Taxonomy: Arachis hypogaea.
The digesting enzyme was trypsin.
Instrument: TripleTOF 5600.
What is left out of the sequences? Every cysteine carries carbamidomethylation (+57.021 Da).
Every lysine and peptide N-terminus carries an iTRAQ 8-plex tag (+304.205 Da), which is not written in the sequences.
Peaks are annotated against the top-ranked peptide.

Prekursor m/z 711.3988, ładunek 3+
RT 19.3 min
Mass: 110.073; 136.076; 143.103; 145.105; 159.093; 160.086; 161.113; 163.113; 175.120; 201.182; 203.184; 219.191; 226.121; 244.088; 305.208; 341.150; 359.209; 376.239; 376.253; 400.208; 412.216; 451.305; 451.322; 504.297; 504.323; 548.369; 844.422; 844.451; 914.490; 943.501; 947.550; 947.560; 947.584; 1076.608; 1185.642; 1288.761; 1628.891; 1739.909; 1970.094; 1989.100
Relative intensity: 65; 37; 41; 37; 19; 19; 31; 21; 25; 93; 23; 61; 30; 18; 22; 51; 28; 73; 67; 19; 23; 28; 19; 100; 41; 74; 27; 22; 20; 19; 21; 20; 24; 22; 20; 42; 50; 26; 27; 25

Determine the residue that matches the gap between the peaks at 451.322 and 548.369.
The peaks are 97.047 apart, matching proline (P) with residue mass 97.053.

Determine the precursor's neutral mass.
2131.175 Da [(m/z − 1.00728) × 3].

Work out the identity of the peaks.
548.369 y2+, 376.253 b1+, 1628.891 y11+, 1288.761 y8+, 1739.909 y12-NH3+, 947.584 y5+, 1076.608 y6+, 844.451 b5+, 1185.642 b8+, 400.208 internal GWR, 159.093 imm. W, 451.322 y1+, 943.501 b6+

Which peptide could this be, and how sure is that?
  AQPQDVIEGWRPK: 99%

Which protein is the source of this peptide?
GST N-terminal domain-containing protein (Ahy_A03g011327, A0A445DQE6), residues 248 to 260 (shared; other genes: 1).

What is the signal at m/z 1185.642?
The annotation at m/z 1185.642 is b8+, which stands for the first 8 residues (AQPQDVIE), charge 1+.

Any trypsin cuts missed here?
No.

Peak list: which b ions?
b1, b5, b6 and b8.